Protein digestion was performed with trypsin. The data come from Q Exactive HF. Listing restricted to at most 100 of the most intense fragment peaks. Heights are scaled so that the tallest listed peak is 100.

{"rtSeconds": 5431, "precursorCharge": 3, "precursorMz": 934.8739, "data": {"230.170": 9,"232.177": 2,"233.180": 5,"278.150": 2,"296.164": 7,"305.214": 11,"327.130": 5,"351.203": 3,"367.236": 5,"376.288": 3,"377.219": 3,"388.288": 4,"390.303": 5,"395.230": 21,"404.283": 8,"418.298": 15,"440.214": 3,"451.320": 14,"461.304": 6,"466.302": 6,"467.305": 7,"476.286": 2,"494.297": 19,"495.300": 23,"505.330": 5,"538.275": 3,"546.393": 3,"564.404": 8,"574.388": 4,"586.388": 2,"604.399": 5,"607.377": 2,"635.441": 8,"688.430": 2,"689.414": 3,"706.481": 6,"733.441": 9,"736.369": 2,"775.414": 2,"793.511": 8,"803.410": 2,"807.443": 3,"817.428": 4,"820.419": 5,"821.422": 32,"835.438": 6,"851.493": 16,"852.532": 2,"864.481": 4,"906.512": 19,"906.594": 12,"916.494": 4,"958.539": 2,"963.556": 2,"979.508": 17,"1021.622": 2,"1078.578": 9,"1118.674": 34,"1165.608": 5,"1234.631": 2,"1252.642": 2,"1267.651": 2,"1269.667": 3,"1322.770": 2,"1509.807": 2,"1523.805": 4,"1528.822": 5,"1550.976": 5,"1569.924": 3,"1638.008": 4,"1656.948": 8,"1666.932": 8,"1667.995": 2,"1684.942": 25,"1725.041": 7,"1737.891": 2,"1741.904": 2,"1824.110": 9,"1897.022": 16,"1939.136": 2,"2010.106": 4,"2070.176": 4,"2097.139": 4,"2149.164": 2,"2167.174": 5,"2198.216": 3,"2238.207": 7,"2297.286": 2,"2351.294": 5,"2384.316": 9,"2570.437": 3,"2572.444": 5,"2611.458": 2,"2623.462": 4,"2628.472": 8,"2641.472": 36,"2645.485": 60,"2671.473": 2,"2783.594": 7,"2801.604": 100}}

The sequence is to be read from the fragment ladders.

The uncharged mass of the precursor at m/z 934.8739 (3+) is 2801.600 Da.

The y-ion series, read from the C-terminus, with a start of 19.018 (water plus a proton):
y1 451.320: +432.302 = K(+304.21)
y2 564.404: +113.084 = L/I
y3 635.441: +71.037 = A
y4 706.481: +71.040 = A
y5 793.511: +87.030 = S
y6 906.594: +113.083 = L/I
y7 1021.622: +115.028 = D
y8 1118.674: +97.052 = P
y9 1550.976: +432.302 = K(+304.21)
y10 1638.008: +87.032 = S
y11 1725.041: +87.033 = S
y12 1824.110: +99.069 = V
y13 1939.136: +115.026 = D
y14 2070.176: +131.040 = M
Beyond the last y ion, up to the whole peptide (MH+): 732.43 = a stretch of undetermined residues

Here is the b series, read from the N-terminus and starting from a proton (1.007):
b1 418.298: +417.291 = L/I with the terminal +304.21
b2 505.330: +87.032 = S
b3 604.399: +99.069 = V
b4 733.441: +129.042 = E
b5 864.481: +131.040 = M
b6 979.508: +115.027 = D
b7 1078.578: +99.070 = V
b8 1165.608: +87.030 = S
b9 1252.642: +87.034 = S
b10 1684.942: +432.300 = K(+304.21)
b12 1897.022: +212.080 = perhaps D + P (order unknown)
b13 2010.106: +113.084 = L/I
b14 2097.139: +87.033 = S

Matched peptide: [TMTpro]-ISVEMDVSSK[TMTpro]PDLSAALK[TMTpro]. Calculated mass: 2801.603 Da. These steps cannot tell L from I.

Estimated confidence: 99%
Peak assignments: [(1118.674, "y8"), (1684.942, "b10"), (979.508, "b6"), (1897.022, "b12"), (418.298, "b1"), (451.320, "y1"), (906.594, "y6"), (305.214, "tag ion"), (1824.110, "y12"), (1078.578, "b7"), (733.441, "b4"), (793.511, "y5"), (564.404, "y2"), (635.441, "y3"), (1656.948, "a10"), (1666.932, "b10-H2O"), (1725.041, "y11"), (706.481, "y4"), (505.330, "b2"), (1165.608, "b8"), (1550.976, "y9"), (604.399, "b3"), (390.303, "a1"), (2010.106, "b13"), (1638.008, "y10"), (2070.176, "y14"), (2097.139, "b14"), (864.481, "b5"), (546.393, "y2-H2O"), (1234.631, "b9-H2O"), (1252.642, "b9"), (1939.136, "y13"), (1021.622, "y7"), (607.377, "int. SSK[TMTpro]"), (586.388, "b3-H2O")]